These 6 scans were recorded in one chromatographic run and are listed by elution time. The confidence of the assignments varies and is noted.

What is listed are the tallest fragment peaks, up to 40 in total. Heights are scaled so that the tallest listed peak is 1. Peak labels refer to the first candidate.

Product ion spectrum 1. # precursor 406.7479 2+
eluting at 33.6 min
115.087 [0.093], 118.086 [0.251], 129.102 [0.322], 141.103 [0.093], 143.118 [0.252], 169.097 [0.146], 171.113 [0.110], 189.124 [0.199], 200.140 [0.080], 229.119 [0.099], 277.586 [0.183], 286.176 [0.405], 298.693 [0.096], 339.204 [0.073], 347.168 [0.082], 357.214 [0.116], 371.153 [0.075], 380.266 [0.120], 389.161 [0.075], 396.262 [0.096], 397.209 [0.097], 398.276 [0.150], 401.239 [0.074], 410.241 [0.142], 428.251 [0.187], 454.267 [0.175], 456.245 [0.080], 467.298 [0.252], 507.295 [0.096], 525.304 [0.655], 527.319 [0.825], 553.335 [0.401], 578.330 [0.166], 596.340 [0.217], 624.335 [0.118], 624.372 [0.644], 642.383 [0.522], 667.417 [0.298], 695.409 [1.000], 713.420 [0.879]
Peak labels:
* 118.086 = y(1)
* 189.124 = y(2)
* 286.176 = y(3)
* 642.383 = y(6)
* 713.420 = y(7)
* 357.214 = y(7) 2+
* 171.113 = b(2)
* 398.276 = b(4)
* 527.319 = b(5)
* 624.372 = b(6)
* 695.409 = b(7)
* 397.209 = y(4)-H2O
* 380.266 = b(4)-H2O
* 339.204 = b(7)-H2O 2+
* 143.118 = a(2)
* 667.417 = a(7)
* 141.103 = int. PA-CO
* 169.097 = int. PA
* 200.140 = int. AK
* 229.119 = int. VE
* 428.251 = int. AKVE
* 454.267 = int. KVEP
Peptide matches:
1. VAKVEPAV (high)
Modified residues: none; Precursor error: +1.1 ppm; Cleavages seen: 6 of 7; Order not fixed by the main ion series: K3-V4

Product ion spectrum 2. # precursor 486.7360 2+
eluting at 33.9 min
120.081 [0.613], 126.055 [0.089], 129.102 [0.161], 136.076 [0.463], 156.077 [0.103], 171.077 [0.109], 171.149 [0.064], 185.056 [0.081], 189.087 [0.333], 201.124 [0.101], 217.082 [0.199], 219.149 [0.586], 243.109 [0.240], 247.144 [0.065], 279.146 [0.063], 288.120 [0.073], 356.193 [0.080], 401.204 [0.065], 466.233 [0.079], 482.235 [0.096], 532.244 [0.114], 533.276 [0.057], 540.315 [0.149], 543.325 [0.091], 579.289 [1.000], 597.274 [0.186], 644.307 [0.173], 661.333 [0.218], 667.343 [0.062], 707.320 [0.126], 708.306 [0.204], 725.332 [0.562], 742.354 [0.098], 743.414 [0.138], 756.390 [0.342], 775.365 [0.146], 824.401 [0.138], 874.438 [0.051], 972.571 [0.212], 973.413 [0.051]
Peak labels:
* 156.077 = y(1)
* 243.109 = y(2)
* 356.193 = y(3)
* 540.315 = y(5)
* 756.390 = y(7)
* 217.082 = b(2)
* 189.087 = a(2)
Peptide matches:
1. SESEALISH (high)
Modified residues: none; Precursor error: +1.5 ppm; Cleavages seen: 5 of 8; Order not fixed by the main ion series: S1-E2, S3-E4, A5-L6

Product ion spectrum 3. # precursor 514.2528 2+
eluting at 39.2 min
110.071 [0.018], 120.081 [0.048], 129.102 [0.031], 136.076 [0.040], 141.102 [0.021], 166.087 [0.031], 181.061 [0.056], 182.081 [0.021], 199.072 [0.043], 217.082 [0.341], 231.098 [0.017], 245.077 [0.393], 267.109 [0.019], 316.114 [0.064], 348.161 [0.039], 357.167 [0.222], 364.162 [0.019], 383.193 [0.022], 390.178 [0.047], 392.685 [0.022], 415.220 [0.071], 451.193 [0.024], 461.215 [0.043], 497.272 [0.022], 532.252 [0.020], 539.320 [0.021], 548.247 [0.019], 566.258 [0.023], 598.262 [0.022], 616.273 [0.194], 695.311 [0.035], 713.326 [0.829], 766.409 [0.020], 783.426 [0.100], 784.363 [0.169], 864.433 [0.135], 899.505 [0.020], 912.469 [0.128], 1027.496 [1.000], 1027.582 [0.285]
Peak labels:
* 182.081 = y(1)
* 783.426 = y(6)
* 912.469 = y(7)
* 245.077 = b(2)
* 316.114 = b(3)
* 217.082 = a(2)
* 1027.496 = parent
* 120.081 = Imm-F
* 136.076 = Imm-Y
Peptide matches:
1. DEARARFY (fairly high)
Modified residues: none; Precursor error: +2.7 ppm; Cleavages seen: 4 of 7; Order not fixed by the main ion series: R4-F7
Probable co-eluting peptide: DEAPPEHSF, charge 2, m/z 514.72; its peaks: y(1) 166.087, y(3) 390.178, y(5) 616.273, y(6) 713.326, y(7) 784.363

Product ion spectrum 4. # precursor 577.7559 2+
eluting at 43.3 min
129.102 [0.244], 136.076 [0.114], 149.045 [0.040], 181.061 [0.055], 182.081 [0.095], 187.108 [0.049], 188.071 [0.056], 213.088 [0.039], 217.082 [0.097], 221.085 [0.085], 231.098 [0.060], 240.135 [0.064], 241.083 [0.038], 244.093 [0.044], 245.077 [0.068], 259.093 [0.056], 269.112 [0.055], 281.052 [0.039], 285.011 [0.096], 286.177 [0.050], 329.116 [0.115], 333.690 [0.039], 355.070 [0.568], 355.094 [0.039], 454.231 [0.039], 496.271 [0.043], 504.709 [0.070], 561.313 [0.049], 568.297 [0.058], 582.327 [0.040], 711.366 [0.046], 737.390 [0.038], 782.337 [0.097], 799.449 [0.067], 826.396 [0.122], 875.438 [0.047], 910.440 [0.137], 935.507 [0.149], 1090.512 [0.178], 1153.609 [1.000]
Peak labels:
* 182.081 = y(1)
* 329.116 = y(2)
* 782.337 = y(6)
* 910.440 = y(7)
* 245.077 = b(2)
* 711.366 = b(6)
* 826.396 = b(7)
* 217.082 = a(2)
* 454.231 = int. PLQD
* 136.076 = Imm-Y
Peptide matches:
1. DEKPLQDM[Oxidation]Y (high)
Modified residues: oxidation on M8; Precursor error: +1.0 ppm; Cleavages seen: 5 of 8; Order not fixed by the main ion series: D1-E2, P4-Q6

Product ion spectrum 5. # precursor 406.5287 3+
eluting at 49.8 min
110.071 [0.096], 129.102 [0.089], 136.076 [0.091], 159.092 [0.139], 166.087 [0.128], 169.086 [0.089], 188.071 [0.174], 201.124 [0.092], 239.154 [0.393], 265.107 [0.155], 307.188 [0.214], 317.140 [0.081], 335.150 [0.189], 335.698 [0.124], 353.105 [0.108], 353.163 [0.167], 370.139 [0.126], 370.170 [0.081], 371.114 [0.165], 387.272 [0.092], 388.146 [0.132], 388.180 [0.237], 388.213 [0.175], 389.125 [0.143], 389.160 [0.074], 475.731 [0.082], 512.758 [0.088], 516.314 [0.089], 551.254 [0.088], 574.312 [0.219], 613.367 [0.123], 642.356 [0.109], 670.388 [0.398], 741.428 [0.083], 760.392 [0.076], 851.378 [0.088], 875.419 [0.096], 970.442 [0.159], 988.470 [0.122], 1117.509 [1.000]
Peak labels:
* 574.312 = y(4)
* 760.392 = y(5)
* 875.419 = y(6)
* 201.124 = a(2)
* 110.071 = Imm-H
* 136.076 = Imm-Y
* 159.092 = Imm-W
Peptide matches:
1. VENDWHRVY (fairly high)
Modified residues: none; Precursor error: +1.4 ppm; Cleavages seen: 3 of 8; Order not fixed by the main ion series: V1-N3, H6-Y9

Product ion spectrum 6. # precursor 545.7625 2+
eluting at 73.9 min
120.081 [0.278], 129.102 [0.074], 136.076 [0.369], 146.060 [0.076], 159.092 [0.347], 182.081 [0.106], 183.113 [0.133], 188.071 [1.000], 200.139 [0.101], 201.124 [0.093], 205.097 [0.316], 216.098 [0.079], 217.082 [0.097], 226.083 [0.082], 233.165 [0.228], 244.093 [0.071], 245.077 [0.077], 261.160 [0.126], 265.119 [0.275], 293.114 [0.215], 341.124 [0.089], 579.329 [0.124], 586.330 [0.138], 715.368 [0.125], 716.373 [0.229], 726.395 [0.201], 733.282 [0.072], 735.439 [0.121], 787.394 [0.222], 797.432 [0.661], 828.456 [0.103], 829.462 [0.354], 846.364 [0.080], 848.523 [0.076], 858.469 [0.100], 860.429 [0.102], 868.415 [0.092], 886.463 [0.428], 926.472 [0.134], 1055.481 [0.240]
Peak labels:
* 205.097 = y(1)
* 715.368 = b(7)
* 733.282 = y(7)-NH3
* 846.364 = y(8)-NH3
* 868.415 = b(9)-H2O
* 200.139 = a(2)
* 159.092 = Imm-W
Peptide matches:
1. QVLDSATGNW (low)
Probable co-eluting peptide: YEAFLQRY, charge 2, m/z 545.27; its peaks: y(1) 182.081, b(2) 293.114, y(4) 579.329, y(5) 726.395, y(6) 797.432, y(7) 926.472

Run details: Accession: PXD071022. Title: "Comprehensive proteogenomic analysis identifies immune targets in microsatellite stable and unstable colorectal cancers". organism=Homo sapiens. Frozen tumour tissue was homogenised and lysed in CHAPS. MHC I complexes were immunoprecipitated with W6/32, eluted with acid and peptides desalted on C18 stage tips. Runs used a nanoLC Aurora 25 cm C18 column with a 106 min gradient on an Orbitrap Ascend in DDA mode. Recorded for this sample: material: primary tumor tissue (large intestine); clinical group: colorectal adenocarcinoma; extract: HLA class I peptides (W6/32 immunoprecipitation). Protease digestion: not performed. Recorded on Orbitrap Ascend.